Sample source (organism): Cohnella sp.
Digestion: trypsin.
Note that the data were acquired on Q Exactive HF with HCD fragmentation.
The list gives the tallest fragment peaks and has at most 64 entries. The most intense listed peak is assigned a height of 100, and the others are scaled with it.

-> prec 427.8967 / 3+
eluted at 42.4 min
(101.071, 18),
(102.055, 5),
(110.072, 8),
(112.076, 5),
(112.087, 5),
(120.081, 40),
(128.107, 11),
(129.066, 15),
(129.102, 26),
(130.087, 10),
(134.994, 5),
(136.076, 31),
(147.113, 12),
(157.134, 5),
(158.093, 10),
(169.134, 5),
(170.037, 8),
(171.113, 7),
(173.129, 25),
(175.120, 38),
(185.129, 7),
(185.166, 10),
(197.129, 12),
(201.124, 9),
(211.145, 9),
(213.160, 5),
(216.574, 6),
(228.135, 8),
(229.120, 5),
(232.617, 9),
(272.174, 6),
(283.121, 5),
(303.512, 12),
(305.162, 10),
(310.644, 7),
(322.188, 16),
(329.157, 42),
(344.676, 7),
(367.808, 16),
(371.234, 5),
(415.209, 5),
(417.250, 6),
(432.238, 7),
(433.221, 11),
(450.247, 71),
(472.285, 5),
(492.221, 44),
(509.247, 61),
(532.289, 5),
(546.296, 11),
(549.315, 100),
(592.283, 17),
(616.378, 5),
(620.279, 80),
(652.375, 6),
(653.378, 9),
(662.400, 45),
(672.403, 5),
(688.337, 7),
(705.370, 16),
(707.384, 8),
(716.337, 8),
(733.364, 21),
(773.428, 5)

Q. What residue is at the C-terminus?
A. Arginine (R).

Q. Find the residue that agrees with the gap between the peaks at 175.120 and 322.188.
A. The gap equals 147.068 and corresponds to phenylalanine (F), which has a residue mass of 147.068.

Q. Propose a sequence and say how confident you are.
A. RGDYQIVQFR
P(correct): 99%

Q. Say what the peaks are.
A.
101.071,imm Q
112.087,imm R-NH3
120.081,imm F
136.076,imm Y
158.093,y1-NH3
175.120,y1
185.166,internal IV-CO
213.160,internal IV
228.135,internal VQ
305.162,y2-NH3
310.644,b5^2
322.188,y2
329.157,b3
432.238,y3-H2O
433.221,y3-NH3
450.247,y3
492.221,b4
532.289,y4-NH3
549.315,y4
592.283,a5
620.279,b5
662.400,y5
705.370,a6
716.337,b6-NH3
733.364,b6
773.428,y6-NH3

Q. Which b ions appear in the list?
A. b3, b4, b5 and b6.